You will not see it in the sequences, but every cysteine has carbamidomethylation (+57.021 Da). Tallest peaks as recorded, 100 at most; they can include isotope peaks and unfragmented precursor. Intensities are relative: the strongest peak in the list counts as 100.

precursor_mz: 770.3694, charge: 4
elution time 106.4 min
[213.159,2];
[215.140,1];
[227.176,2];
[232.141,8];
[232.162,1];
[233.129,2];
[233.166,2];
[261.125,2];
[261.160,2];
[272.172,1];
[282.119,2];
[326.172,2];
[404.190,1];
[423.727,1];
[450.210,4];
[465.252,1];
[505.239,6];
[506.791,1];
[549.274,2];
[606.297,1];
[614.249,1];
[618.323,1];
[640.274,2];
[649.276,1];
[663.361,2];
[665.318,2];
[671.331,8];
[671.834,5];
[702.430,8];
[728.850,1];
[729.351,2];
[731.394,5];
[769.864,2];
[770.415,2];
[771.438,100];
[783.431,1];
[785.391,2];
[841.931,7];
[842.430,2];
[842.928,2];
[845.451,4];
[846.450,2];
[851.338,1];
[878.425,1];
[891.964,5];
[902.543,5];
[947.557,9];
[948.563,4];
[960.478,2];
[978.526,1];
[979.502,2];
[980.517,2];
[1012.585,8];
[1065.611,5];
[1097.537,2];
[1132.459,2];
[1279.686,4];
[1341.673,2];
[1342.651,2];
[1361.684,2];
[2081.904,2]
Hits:
* SGHPAPGSGGEESFVLLDPFHDNLLTGDGR (high, 99%)
Calculated mass: 3077.4479 Da
Mass error: +0.2 ppm
Explained intensity: 29%
Bond coverage: 14 of 29
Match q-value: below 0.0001
Residues the ladder does not order: S1-H3, P4-A5, P6-F14, P19-F20, N23-L24, G27-D28, G29-R30
Assigned peaks: 232.141 -> y2; 671.331 -> y12 2+; 841.931 -> y15 2+; 505.239 -> y5; 671.834 -> y12 2+ iso1; 450.210 -> b5; 845.451 -> y8; 960.478 -> y9; 1341.673 -> y12; 227.176 -> int. LL; 1132.459 -> b13-H2O; 785.391 -> y14 2+; 842.430 -> y15 2+ iso1; 1097.537 -> y10; 846.450 -> y8 iso1; 640.274 -> b14-H2O 2+; 282.119 -> b3; 729.351 -> y13 2+ iso1; 549.274 -> y10 2+; 326.172 -> int. LDP; 842.928 -> y15 2+ iso2; 213.159 -> int. VL; 728.850 -> y13 2+; 404.190 -> y4; 649.276 -> b14 2+; 618.323 -> y6; 215.140 -> int. LT

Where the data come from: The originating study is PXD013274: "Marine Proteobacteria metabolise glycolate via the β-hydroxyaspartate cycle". Sample origin: Paracoccus denitrificans PD1222. Experimental condition: strain: PD1222; material: cells; time: mid-exponential phase; extract: SDS lysate, tryptic peptides (SP3). Protein digestion was performed with trypsin. The mass spectrometer was Q Exactive.